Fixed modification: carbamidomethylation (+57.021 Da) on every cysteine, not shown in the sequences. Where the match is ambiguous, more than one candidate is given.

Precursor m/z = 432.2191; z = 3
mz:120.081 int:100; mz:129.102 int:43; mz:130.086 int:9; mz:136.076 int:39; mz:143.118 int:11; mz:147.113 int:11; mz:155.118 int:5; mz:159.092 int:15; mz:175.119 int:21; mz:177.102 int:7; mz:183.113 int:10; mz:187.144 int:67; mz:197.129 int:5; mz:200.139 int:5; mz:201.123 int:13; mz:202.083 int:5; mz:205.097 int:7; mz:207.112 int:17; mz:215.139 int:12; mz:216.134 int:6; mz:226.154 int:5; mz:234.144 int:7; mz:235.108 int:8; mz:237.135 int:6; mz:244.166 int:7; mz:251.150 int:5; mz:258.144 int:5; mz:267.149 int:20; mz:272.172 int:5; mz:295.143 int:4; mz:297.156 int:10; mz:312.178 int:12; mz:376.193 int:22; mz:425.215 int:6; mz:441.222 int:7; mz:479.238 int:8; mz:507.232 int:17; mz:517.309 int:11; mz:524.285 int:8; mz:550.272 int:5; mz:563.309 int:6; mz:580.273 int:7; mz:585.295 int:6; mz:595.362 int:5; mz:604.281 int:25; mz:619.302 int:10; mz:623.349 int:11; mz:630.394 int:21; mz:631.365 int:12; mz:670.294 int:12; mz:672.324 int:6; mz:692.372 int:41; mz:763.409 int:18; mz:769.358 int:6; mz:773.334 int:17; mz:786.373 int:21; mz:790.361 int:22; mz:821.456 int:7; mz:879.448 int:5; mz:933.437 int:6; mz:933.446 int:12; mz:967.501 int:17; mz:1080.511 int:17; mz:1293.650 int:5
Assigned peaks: immonium F = 120.08; a2 = 187.14; y1-H2O = 129.10; y7 = 786.37; y9 = 1080.51; b2 = 215.14; y8 = 933.45; y1 = 147.11; y1-NH3 = 130.09; y2 = 234.14; y2-H2O = 216.13; y5 = 585.30; y6 = 672.32; b2-H2O = 197.13
Candidate: TIFFNSHDVSK - firm, 99%
Mods: none; Formula: C59H87N15O18; Monoisotopic mass: 1293.6354 Da; Backbone bonds with an ion: 7 of 10; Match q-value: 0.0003; Protein: Inositol-tetrakisphosphate 1-kinase (NEMVEDRAFT_v1g170935, A7SIB4); Residues: 236-246; Observed mass: 1293.635 Da

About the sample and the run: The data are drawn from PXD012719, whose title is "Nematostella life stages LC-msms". Species sampled: Nematostella vectensis. Protease used: trypsin. Instrument used: Q Exactive. Fragment m/z values are singly charged equivalents where a charge could be assigned, and as recorded otherwise.